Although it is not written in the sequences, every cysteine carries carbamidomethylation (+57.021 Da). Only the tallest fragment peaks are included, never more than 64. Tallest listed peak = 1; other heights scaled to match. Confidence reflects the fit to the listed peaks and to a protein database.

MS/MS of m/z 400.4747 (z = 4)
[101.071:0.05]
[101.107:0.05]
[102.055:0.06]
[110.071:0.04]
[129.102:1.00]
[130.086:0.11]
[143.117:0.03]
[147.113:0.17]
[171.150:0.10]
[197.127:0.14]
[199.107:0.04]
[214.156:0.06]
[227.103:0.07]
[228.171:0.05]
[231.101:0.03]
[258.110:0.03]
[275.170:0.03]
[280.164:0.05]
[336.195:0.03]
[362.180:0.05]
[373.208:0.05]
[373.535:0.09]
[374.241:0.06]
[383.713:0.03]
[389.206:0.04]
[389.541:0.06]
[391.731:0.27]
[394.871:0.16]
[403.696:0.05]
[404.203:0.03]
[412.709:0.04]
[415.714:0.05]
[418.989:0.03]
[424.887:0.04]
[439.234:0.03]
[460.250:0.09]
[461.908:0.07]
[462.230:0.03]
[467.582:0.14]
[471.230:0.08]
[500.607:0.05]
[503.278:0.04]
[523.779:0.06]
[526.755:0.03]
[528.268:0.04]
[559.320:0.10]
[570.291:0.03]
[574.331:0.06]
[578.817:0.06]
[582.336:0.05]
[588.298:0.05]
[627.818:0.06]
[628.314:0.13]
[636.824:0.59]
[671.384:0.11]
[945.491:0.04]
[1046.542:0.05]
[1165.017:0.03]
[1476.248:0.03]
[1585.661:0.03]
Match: VVKPETAENKEAGVK (prob. 99%)
PTMs: none | Molecular formula: C69H119N19O24 | Monoisotopic mass: 1597.8675 Da | Precursor mass error: +1.3 ppm | Matched intensity: 56% | Cleavages seen: 10 of 14 | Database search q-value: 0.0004 | Precursor neutral mass: 1597.870 Da | Residues whose order the peaks leave open: A7-E8, N9-K10, A12-V14
Identified fragments: 101.107 K immonium | 102.055 E immonium | 129.102 y1-H2O | 130.086 y1-NH3 | 147.113 y1 | 171.150 a2 | 228.171 y2-H2O | 258.110 int. EAG | 373.208 y7 2+ | 374.241 y4 | 424.887 y12 3+ | 467.582 y13 3+ | 500.607 y14 3+ | 503.278 y5 | 523.779 y10 2+ | 588.298 y11 2+ | 627.818 y12-H2O 2+ | 628.314 y12-NH3 2+ | 636.824 y12 2+ | 945.491 y9 | 1046.542 y10

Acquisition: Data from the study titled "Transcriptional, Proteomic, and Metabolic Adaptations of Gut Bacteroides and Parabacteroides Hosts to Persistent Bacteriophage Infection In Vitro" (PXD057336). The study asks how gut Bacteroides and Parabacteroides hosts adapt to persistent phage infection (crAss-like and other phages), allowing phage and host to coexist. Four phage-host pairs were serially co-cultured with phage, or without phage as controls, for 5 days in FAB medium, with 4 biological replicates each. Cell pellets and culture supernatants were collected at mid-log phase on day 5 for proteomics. The proteins underwent trypsin digestion. Data were collected with HCD fragmentation on Orbitrap Exploris 480.